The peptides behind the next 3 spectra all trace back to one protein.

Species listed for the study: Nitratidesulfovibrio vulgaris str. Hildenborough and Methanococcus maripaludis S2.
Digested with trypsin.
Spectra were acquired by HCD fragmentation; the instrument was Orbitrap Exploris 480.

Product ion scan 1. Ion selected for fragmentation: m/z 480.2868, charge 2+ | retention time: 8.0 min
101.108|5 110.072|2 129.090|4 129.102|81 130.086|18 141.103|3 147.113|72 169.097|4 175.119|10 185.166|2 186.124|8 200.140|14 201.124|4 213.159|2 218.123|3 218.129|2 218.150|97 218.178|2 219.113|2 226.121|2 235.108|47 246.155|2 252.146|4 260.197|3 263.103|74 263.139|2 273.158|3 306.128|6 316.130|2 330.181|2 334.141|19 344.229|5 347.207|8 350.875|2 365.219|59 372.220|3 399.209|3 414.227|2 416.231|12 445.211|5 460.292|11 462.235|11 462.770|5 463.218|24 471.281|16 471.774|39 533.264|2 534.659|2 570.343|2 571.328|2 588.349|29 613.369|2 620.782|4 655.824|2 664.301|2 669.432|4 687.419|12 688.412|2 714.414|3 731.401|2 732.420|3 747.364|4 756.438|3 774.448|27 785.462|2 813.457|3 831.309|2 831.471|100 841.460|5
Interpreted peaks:
ion	m/z
y1+	175.12
y2+	246.16
y3+	347.21
y4+	460.29
y5+	588.35
y6+	687.42
y7+	774.45
y8+	831.47
y8++	416.23
b2+	186.12
b3+	273.16
b4+	372.22
b6+	613.37
b7+	714.41
b8+	785.46
y3-NH3+	330.18
y5-H2O+	570.34
y5-NH3+	571.33
y7-H2O+	756.44
y8-H2O+	813.46
b2-NH3+	169.10
a1+	101.11
a4+	344.23
precursor-H2O++	471.28
precursor-NH3++	471.77
Ranking: {"KGSVQITAR": "very strong, 99%"}

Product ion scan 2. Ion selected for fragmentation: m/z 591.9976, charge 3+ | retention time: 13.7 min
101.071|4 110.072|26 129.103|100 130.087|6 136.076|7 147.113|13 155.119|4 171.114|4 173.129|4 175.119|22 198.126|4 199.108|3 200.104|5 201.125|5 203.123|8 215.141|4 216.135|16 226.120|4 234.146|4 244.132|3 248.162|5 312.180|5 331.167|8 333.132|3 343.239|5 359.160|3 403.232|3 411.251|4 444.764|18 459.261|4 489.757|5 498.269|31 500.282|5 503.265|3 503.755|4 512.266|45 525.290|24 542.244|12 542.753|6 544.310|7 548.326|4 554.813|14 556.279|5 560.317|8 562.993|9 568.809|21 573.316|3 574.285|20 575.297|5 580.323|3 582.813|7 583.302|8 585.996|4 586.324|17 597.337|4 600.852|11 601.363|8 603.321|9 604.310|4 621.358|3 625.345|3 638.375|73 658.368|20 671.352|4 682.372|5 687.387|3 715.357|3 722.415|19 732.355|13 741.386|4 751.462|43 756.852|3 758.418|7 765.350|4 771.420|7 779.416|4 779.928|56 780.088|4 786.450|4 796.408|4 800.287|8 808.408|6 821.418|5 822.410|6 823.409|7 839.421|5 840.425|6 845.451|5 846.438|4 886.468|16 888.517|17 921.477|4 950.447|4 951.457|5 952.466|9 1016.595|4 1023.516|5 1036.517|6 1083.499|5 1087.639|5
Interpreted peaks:
ion	m/z
y1+	175.12
y2+	312.18
y3+	411.25
y4+	525.29
y5+	638.38
y6+	751.46
y7+	888.52
y7++	444.76
y9++	544.31
y10++	600.85
y11++	658.37
y12++	722.42
y13++	779.93
b2+	216.14
b3+	331.17
b4+	459.26
b5+	574.29
b7+	758.42
b8+	886.47
b9+	1023.52
b9++	512.27
b10++	568.81
b11++	625.35
b12++	682.37
y5-NH3+	621.36
y8-NH3++	500.28
y13-NH3++	771.42
b2-H2O+	198.13
b2-NH3+	199.11
b5-H2O+	556.28
b7-NH3+	741.39
b9-H2O++	503.27
b9-NH3++	503.76
precursor-H2O+++	586.00
precursor-NH3+++	586.32
int AQ	200.10
int KD	244.13
int DKD	359.16
imm. Q	101.07
imm. H	110.07
Ranking: {"SKDKDIAQHIINVHR": "very strong, 99%"}

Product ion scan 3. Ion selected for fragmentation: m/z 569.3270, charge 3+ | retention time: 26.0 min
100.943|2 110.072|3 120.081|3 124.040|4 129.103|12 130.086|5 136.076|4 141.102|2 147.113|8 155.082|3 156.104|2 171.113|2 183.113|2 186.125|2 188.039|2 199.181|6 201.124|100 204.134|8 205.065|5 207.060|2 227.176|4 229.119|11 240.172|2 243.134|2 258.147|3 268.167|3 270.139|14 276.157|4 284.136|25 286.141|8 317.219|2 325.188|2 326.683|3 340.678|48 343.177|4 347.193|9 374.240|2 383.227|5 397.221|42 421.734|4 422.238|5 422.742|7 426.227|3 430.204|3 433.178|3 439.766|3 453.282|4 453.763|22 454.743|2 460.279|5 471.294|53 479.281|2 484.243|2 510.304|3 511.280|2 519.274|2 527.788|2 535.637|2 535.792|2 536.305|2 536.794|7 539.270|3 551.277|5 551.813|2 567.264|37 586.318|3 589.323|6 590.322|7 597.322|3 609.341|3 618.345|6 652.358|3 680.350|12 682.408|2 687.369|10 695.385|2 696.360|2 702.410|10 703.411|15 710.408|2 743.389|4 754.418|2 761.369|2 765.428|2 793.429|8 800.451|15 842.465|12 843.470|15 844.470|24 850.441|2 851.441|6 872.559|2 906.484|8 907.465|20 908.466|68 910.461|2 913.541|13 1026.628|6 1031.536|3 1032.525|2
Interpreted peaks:
ion	m/z
y1+	147.11
y2+	204.13
y3+	317.22
y4+	374.24
y5+	471.29
y6+	586.32
y7+	687.37
y8+	800.45
y9+	913.54
y10+	1026.63
y13++	682.41
b3+	343.18
b4+	430.20
b5+	567.26
b5++	284.14
b6+	680.35
b6++	340.68
b7+	793.43
b7++	397.22
b8++	453.76
b9++	510.30
b11++	618.35
b13++	695.39
y1-H2O+	129.10
y1-NH3+	130.09
y2-H2O+	186.13
b11-H2O++	609.34
a5+	539.27
a6+	652.36
int PG	155.08
int GI	171.11
int LL-CO	199.18
int LL	227.18
int PGI	268.17
int PGIG	325.19
imm. H	110.07
Ranking: {"RADSHLLLITDPGIGK": "very strong, 99%"}
Probably mixed in: DIGM[+15.9949]LELAEK/2 at m/z 567.79, with b2+ 229.12, y2+ 276.16, b3+ 286.14, y3+ 347.19, b4+ 433.18, y4+ 460.28, y5+ 589.32, y6+ 702.41

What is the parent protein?
DNA replication protein MCM family putative (MMP0030, Q6M187, Methanococcus maripaludis).

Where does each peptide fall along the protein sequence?
RADSHLLLITDPGIGK (307-322), SKDKDIAQHIINVHR (464-478), KGSVQITAR (537-545).

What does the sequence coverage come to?
Coverage = 40/672 residues = 6%.